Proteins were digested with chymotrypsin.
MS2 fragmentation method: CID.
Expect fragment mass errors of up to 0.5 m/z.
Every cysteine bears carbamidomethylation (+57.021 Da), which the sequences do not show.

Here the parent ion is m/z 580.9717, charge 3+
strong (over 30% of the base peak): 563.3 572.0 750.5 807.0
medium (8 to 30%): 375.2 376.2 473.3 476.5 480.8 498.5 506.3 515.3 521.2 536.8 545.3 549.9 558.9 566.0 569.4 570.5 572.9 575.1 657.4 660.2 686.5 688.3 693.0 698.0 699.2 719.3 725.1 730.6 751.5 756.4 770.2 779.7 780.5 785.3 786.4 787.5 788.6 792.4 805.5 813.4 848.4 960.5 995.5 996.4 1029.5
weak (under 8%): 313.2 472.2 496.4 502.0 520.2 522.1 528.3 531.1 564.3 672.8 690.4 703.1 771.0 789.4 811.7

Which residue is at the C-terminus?
Phenylalanine (F).

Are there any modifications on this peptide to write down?
No, none.

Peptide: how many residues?
Residue count: 15.

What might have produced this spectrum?
KIDFVGELNDKMKGF, confident

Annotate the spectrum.
693.0 (y12++) | 750.5 (y13++) | 807.0 (y14++) | 788.6 (b14++) | 575.1 (parent-H2O+++)